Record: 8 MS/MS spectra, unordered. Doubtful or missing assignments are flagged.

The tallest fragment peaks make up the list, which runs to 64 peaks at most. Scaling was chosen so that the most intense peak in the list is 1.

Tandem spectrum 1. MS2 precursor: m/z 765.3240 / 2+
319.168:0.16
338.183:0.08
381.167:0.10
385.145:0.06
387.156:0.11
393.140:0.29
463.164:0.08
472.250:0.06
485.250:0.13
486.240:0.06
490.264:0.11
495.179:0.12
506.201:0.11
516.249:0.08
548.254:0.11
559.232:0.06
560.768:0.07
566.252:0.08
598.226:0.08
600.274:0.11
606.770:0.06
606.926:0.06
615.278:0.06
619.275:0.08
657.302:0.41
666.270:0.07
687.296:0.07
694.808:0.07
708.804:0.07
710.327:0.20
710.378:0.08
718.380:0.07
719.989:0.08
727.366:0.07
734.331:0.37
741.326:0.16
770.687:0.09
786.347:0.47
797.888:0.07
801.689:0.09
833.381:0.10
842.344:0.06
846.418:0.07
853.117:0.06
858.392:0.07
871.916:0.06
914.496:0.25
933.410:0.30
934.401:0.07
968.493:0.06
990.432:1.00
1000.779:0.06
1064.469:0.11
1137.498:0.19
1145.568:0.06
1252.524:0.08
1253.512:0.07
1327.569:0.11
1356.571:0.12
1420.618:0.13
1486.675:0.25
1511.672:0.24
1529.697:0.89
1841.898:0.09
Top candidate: GGYDFGFEGDFYR (99%)
Molecular formula: C72H88N16O22
Cleavages seen: 9 of 12
Source protein: Collagen alpha-2(I) chain (Col1a2, Q01149)
Precursor neutral mass: 1528.633 Da
Ions assigned:
mz,ion
338.18,y2
393.14,b4
485.25,y3
600.27,y4
657.30,y5
786.35,y6
933.41,y7
990.43,y8
1137.50,y9
1252.52,y10

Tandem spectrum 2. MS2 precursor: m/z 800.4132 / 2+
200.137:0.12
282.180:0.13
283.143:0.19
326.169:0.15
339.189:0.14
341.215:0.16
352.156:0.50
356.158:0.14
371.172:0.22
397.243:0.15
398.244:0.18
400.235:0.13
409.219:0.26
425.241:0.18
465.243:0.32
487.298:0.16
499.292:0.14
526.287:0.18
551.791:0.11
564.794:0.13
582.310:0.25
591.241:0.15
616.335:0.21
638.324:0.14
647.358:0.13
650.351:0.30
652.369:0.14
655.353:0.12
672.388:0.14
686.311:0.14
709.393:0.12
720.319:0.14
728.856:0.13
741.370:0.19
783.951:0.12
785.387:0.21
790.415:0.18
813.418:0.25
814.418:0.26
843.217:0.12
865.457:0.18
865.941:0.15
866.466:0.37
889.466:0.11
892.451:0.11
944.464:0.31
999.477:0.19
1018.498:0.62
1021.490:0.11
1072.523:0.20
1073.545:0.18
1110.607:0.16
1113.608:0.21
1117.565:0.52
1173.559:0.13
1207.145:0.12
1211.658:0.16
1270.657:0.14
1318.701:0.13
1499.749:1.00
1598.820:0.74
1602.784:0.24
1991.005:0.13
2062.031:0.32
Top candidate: VPDLTQMYQLFSR with an M+2 precursor (99%)
Molecular formula: C72H112N18O21S
Cleavages seen: 5 of 12
Source protein: Cullin-4A (Cul4a, Q3TCH7)
Precursor neutral mass: 1598.812 Da (M+2 peak)
Ions assigned:
mz,ion
397.24,a4
409.22,y3
425.24,b4
526.29,b5
785.39,b7
813.42,y6
814.42,y6 isotope
944.46,y7
1072.52,y8
1173.56,y9

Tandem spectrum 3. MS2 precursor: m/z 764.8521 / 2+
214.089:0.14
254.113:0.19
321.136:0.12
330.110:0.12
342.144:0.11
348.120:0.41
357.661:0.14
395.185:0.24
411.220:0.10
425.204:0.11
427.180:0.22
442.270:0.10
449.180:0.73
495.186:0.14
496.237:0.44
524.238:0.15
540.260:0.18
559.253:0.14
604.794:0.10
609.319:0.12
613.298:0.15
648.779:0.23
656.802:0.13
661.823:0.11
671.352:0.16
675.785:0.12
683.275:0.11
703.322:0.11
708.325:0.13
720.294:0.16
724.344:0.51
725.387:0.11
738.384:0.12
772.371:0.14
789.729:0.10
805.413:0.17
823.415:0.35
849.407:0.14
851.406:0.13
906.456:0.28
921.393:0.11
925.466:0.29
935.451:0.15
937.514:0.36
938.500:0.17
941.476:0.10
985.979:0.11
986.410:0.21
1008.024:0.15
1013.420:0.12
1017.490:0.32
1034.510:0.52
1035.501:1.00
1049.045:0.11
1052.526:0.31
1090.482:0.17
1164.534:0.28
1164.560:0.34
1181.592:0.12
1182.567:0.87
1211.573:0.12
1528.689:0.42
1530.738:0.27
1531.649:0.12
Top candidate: TDMFQT(-h2o)VDLYEGK (90%)
Molecular formula: C68H101N15O23S
Cleavages seen: 8 of 12
Source protein: Transgelin (Tagln, P37804)
Precursor neutral mass: 1527.690 Da
Ions assigned:
mz,ion
330.11,b3-H2O
348.12,b3
411.22,T(-h2o)VDL internal
495.19,b4
496.24,y4
609.32,y5
656.80,y11++
724.34,y6
805.41,y7-H2O
823.42,y7
906.46,y8
1017.49,y9-NH3
1034.51,y9
1164.56,y10-NH3
1181.59,y10
1528.69,precursor

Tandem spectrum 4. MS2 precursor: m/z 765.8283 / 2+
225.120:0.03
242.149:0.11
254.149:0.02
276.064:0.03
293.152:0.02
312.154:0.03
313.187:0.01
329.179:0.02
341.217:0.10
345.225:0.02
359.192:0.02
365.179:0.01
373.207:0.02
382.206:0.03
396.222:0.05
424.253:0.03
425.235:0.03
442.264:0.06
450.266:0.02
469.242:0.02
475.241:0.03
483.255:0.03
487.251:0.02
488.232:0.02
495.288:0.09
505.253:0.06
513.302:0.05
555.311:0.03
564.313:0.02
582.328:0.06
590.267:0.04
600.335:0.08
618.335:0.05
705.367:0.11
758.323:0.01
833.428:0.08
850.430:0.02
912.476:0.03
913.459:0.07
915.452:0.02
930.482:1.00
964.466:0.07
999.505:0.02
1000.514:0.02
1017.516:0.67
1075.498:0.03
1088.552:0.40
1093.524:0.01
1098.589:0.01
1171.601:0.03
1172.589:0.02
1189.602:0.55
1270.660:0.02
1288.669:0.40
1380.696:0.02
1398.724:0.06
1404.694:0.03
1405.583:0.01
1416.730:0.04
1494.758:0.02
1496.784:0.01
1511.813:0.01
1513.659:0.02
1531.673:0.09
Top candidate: N(deam)C(cam)YQNFLDYHR (40%)
Precursor neutral mass: 1529.642 Da
Ions assigned:
mz,ion
276.06,b2
475.24,y3
590.27,y4
964.47,y7
1075.50,y8-NH3

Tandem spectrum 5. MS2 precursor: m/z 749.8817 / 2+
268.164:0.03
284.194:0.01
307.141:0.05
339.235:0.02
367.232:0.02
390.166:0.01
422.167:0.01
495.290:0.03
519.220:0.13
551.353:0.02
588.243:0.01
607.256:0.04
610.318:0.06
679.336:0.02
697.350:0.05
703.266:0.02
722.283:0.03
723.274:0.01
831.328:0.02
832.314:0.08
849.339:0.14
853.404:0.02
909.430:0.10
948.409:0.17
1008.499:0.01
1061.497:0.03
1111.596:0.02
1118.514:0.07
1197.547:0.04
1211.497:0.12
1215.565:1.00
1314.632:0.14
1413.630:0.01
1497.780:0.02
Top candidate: AIVPGIVQN(deam)SPDC(cam)K (90%) / AIVPGIVQ(deam)NSPDC(cam)K (10%)
These differ only in where the modification sits.
Molecular formula: C64H107N17O22S
Cleavages seen: 9 of 13
Source protein: L-lactate dehydrogenase C chain (Ldhc, P00342)
Precursor neutral mass: 1497.749 Da
Ions assigned (first sequence):
mz,ion
268.16,PGI internal
284.19,b3
307.14,y2
367.23,IVPG internal
422.17,y3
495.29,PGIVQ internal
519.22,y4
551.35,b6
588.24,y5-H2O
610.32,PGIVQN(deam) internal
703.27,y6-H2O
831.33,y7-H2O
832.31,y7-NH3
849.34,y7
948.41,y8
1061.50,y9
1118.51,y10
1197.55,y11-H2O
1215.57,y11
1314.63,y12

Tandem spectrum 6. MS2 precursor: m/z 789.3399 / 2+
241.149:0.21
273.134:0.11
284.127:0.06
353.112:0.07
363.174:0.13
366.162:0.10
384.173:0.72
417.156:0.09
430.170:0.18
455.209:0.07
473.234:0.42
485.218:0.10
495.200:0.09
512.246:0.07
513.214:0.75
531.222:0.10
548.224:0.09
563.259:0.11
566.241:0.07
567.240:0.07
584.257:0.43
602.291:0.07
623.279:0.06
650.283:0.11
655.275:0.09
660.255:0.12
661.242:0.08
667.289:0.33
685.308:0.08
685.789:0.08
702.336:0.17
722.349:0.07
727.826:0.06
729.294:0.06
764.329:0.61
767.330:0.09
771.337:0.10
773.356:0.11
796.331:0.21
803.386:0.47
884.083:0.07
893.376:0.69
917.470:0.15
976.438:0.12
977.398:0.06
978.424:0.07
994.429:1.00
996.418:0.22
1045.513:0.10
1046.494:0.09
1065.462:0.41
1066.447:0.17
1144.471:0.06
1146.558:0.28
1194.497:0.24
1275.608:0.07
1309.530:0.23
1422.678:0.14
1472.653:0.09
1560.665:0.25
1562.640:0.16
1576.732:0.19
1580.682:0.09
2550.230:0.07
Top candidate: (+26)-ELDEATESNEAMGR (90%)
Cleavages seen: 9 of 13
Source protein: Myosin-11 (Myh11, O08638)
Precursor neutral mass: 1576.665 Da
Ions assigned:
mz,ion
363.17,y3
366.16,b3-H2O
384.17,b3
495.20,b4-H2O
513.21,b4
563.26,y5
566.24,b5-H2O
584.26,b5
655.28,y12++
667.29,b6-H2O
685.31,b6
764.33,y7
796.33,b7-H2O
893.38,y8
977.40,y9-NH3
994.43,y9
1065.46,y10
1144.47,b10
1194.50,y11
1309.53,y12

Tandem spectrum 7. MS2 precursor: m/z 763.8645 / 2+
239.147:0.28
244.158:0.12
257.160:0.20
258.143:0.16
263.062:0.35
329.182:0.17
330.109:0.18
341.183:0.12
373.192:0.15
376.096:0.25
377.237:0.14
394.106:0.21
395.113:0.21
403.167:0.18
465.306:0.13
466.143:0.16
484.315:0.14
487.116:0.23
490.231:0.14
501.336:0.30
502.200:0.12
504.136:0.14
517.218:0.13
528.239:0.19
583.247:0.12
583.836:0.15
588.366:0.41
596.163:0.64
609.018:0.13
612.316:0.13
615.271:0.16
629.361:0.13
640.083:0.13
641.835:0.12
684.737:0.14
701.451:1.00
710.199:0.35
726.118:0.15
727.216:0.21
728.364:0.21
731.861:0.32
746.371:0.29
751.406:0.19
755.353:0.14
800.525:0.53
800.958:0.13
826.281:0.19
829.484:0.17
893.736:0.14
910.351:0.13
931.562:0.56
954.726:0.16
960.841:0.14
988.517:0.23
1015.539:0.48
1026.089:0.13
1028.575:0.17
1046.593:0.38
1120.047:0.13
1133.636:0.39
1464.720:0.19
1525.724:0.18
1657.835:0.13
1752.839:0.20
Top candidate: MDM(ox)SN(deam)MVLSLIQK (50%) / M(ox)DMSN(deam)MVLSLIQK (45%)
These differ only in where the modification sits.
Precursor neutral mass: 1525.714 Da
Ions assigned (first sequence):
mz,ion
257.16,y2-H2O
258.14,y2-NH3
330.11,b3-CH4SO
376.10,b3-H2O
394.11,b3
484.32,y4-NH3
501.34,y4
588.37,y5
596.16,b5
701.45,y6
727.22,b6
731.86,precursor-CH4SO++
755.35,precursor-NH3++
800.53,y7
826.28,b7
931.56,y8
1028.58,y9-H2O
1046.59,y9
1133.64,y10

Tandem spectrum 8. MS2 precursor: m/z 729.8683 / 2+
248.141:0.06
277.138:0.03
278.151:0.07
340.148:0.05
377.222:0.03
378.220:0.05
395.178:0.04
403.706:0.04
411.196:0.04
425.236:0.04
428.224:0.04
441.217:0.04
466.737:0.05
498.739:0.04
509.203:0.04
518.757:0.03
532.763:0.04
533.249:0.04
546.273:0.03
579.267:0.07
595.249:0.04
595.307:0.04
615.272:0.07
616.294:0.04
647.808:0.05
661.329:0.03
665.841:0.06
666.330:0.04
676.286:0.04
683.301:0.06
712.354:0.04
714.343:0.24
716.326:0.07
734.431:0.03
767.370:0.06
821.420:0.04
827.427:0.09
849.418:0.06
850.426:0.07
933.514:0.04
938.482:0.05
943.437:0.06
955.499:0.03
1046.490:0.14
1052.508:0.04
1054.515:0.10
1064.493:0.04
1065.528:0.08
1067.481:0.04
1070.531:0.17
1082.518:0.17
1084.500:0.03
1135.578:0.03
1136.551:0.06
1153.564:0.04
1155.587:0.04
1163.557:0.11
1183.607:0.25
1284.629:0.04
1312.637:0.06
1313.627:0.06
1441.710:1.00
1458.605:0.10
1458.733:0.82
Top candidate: QFIDQLVESVMK and a sodium ion in place of a proton (+21.982 Da), position not fixed by the fragments (90%)
Precursor neutral mass: 1457.722 Da
Ions assigned:
mz,ion
248.14,a2
278.15,y2
377.22,y3
615.27,y5
665.84,y11++
714.34,y6
827.43,y7
955.50,y8
1052.51,y9-H2O
1064.49,b9-H2O
1070.53,y9
1082.52,b9
1163.56,b10-H2O
1183.61,y10
1284.63,a11
1312.64,b11
1313.63,y11-NH3
1458.73,precursor

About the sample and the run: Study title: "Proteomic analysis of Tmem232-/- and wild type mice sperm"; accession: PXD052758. The sample was prepared from Mus musculus. Protease: trypsin. Source instrument: timsTOF Pro. Fragment peaks have been charge-reduced to 1+ wherever their charge could be determined.